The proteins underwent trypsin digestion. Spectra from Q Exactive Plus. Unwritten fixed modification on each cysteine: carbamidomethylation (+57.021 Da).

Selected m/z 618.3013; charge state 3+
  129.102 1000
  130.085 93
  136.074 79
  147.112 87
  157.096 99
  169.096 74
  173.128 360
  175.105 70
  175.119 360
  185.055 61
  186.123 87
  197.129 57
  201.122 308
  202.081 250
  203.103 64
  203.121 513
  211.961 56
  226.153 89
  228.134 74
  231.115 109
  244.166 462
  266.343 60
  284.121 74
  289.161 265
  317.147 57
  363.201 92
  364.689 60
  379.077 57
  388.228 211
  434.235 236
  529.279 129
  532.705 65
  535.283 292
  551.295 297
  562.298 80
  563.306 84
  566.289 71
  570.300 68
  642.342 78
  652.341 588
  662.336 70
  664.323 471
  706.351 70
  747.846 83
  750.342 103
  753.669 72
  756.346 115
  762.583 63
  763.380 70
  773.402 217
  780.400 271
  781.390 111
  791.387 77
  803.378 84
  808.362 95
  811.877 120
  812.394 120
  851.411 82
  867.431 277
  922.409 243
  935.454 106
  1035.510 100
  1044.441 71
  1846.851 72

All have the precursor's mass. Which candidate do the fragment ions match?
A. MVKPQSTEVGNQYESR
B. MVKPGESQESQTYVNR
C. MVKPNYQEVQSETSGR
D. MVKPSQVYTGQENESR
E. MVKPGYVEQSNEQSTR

Answer B: MVKPGESQESQTYVNR. Matching the b and y ions to the spectrum gives 5 for A, 10 for B, 5 for C, 4 for D and 5 for E.

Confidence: 0.99
Peak identities:
m/z 175.119: y1 +R
m/z 289.161: y2 +N
m/z 388.228: y3 +V
m/z 551.295: y4 +Y
m/z 652.341: y5 +T
m/z 780.400: y6 +Q
m/z 867.431: y7 +S
m/z 747.846: y13^2
m/z 811.877: y14^2 +K
m/z 231.115: b2 +MV
m/z 763.380: y6-NH3
m/z 803.378: y14-NH3^2
m/z 203.121: a2
m/z 284.121: internal PGE
m/z 317.147: internal SQT
m/z 136.074: immonium Y